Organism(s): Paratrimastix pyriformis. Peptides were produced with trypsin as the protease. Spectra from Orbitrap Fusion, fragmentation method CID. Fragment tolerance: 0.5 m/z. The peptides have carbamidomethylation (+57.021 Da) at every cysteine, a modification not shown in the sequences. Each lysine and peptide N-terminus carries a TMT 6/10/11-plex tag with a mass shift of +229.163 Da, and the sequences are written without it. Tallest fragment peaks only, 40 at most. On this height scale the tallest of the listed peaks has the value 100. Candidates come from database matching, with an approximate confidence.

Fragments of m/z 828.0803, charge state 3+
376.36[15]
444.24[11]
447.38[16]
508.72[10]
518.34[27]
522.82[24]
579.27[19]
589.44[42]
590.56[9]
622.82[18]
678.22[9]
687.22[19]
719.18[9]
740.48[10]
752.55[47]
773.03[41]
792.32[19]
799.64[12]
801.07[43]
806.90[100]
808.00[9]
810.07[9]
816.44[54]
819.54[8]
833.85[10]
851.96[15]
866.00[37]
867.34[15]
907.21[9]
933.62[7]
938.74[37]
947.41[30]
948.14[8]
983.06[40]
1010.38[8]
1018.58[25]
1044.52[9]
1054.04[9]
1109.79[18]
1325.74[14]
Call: VDQM[Oxidation]MGHLSEGNWYAAAK - 65% or VDQMM[Oxidation]GHLSEGNWYAAAK - 30%
Same sequence; the site is what is uncertain.
Organism: Paratrimastix pyriformis
Peak identities for the leading candidate:
376.36[15] [y1]
444.24[11] [b2]
447.38[16] [y2]
508.72[10] [?]
518.34[27] [y3]
522.82[24] [b7 2+]
579.27[19] [b8 2+]
589.44[42] [y4]
590.56[9] [y4 isotope]
622.82[18] [b9 2+]
678.22[9] [?]
687.22[19] [b10 2+]
719.18[9] [?]
740.48[10] [?]
752.55[47] [y5]
773.03[41] [b12 2+]
792.32[19] [?]
799.64[12] [?]
801.07[43] [?]
806.90[100] [?]
808.00[9] [?]
810.07[9] [?]
816.44[54] [?]
819.54[8] [?]
833.85[10] [?]
851.96[15] [?]
866.00[37] [b13 2+]
867.34[15] [?]
907.21[9] [?]
933.62[7] [?]
938.74[37] [y6]
947.41[30] [b14 2+]
948.14[8] [?]
983.06[40] [b15 2+]
1010.38[8] [?]
1018.58[25] [b16 2+]
1044.52[9] [b7]
1054.04[9] [b17 2+]
1109.79[18] [y8]
1325.74[14] [y10]